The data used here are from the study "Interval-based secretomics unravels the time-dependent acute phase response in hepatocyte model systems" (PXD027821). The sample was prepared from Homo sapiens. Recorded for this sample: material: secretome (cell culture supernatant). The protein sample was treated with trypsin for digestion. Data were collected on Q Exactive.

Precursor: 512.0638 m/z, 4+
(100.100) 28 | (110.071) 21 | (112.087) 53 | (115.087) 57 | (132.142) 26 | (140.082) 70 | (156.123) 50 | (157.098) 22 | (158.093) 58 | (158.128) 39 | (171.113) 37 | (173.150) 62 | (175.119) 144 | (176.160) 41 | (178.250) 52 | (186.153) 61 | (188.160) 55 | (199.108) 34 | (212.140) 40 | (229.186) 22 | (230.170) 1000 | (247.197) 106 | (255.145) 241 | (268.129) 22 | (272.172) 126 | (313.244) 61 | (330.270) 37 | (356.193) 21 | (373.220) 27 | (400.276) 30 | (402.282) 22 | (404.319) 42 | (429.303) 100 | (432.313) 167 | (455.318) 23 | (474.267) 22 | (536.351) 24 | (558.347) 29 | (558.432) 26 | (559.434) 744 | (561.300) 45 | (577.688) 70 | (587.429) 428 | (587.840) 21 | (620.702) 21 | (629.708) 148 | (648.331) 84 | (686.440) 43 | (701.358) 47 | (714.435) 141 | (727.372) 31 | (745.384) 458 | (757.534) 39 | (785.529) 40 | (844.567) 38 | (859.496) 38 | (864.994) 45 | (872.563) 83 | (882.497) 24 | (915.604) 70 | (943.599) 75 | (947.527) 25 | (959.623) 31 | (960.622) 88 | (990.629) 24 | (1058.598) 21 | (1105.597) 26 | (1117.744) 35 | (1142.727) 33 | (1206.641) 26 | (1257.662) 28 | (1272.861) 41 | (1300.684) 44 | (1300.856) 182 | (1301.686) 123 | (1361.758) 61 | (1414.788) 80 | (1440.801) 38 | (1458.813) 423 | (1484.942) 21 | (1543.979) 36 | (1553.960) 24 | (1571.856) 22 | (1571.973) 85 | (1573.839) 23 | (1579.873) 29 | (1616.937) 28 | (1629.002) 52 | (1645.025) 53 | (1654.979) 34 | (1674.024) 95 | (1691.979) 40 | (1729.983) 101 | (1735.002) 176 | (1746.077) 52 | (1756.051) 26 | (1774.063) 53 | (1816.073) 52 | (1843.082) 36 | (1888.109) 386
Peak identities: y1 +R = 175.119 | y2 +P = 272.172 | y3 +T = 373.220 | y4 +T = 474.267 | y5 +S = 561.300 | y6 +S = 648.331 | y7 +P = 745.384 | y11 = 1361.758 | y12 +P = 1458.813 | b1 +(+229.16)-K(+229.16) = 587.429 | b3 +PT = 785.529 | b4 +S = 872.563 | b5 +A = 943.599 | b6 +K(+229.16) = 1300.856 | b8 +PS = 1484.942 | b9 +S = 1571.973 | b10+++ +T = 558.347 | b11 +T = 1774.063 | y1-NH3 = 158.093 | y2-NH3 = 255.145 | y3-NH3 = 356.193 | y7-H2O = 727.372 | y12-H2O = 1440.801 | b9-H2O = 1553.960 | b11-H2O = 1756.051 | a1 = 559.434 | a3 = 757.534 | a4 = 844.567 | a5 = 915.604 | a6 = 1272.861 | a9 = 1543.979 | a11 = 1746.077 | internal PT-CO = 171.113 | internal PT = 199.108 | internal AK(+229.16) = 429.303 | internal K(+229.16)P = 455.318 | internal PTSAK(+229.16) = 714.435 | imm R-NH3 = 112.087 | intact tag = 230.170
Proposed sequence: (+229.16)-K(+229.16)PTSAK(+229.16)PSSTTPR
Certainty: 0.99
Lower-ranked matches: none
Modified residues: a TMT 6/10/11-plex tag on the N-terminus, a TMT 6/10/11-plex tag on K1 and a TMT 6/10/11-plex tag on K6
Theoretical neutral mass: 2044.2249 Da
Precursor mass error: +0.6 ppm
Protein: Microtubule-associated protein 4 (MAP4, P27816)
Location: 907-919
Neutral mass: 2044.226 Da
Residues the ladder does not order: none